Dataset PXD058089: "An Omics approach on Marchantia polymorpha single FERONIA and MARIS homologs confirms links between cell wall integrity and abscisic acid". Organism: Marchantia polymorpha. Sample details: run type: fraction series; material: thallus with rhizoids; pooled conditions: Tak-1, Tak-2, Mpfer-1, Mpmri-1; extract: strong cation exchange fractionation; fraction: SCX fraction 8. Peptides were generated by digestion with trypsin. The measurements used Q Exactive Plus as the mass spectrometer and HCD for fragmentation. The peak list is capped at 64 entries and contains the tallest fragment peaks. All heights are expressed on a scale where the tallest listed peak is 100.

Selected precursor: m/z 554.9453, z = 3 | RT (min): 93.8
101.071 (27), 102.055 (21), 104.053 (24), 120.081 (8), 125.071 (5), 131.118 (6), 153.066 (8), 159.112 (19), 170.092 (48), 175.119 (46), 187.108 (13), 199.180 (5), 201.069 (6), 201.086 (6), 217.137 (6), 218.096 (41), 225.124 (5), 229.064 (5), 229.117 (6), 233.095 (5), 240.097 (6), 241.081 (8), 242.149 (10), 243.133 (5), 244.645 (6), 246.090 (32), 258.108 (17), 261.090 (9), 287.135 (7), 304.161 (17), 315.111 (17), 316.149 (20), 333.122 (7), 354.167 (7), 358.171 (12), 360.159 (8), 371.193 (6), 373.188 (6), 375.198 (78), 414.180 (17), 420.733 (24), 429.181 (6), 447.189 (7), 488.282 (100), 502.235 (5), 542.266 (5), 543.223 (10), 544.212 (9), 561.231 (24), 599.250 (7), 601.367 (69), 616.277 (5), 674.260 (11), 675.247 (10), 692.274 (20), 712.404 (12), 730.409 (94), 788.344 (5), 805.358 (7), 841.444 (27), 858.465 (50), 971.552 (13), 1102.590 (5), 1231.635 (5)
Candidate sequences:
1) NMSVEMLQELLAER: firm
Modifications: none | Calculated monoisotopic mass: 1661.8117 Da | Precursor error: +1.4 ppm | Explained intensity: 88% | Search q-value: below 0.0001 | Source protein: Peptidase C14 caspase domain-containing protein (AXG93_237s1000, A0A176VKF0) | Residues: 185-198 | Neutral mass: 1661.814 Da | Residues the ladder does not order: N1-M2
Explained peaks: 175.119 = y1; 304.161 = y2; 375.198 = y3; 488.282 = y4; 244.645 = y4++; 601.367 = y5; 730.409 = y6; 858.465 = y7; 971.552 = y8; 1102.590 = y9; 1231.635 = y10; 246.090 = b2; 333.122 = b3; 561.231 = b5; 692.274 = b6; 805.358 = b7; 287.135 = y2-NH3; 358.171 = y3-NH3; 712.404 = y6-H2O; 841.444 = y7-NH3; 420.733 = y7-H2O++; 229.064 = b2-NH3; 315.111 = b3-H2O; 414.180 = b4-H2O; 543.223 = b5-H2O; 544.212 = b5-NH3; 674.260 = b6-H2O; 675.247 = b6-NH3; 218.096 = a2; 159.112 = int. SV-CO; 187.108 = int. SV; 201.086 = int. AE; 225.124 = int. EL-H2O; 229.117 = int. VE; 233.095 = int. EM-CO; 240.097 = int. QE-H2O; 242.149 = int. LQ; 243.133 = int. EL; 258.108 = int. QE; 261.090 = int. EM; 316.149 = int. SVE; 360.159 = int. VEM; 371.193 = int. LQE; 373.188 = int. MLQ; 447.189 = int. MSVE; 502.235 = int. EMLQ; 101.071 = immonium Q; 102.055 = immonium E; 104.053 = immonium M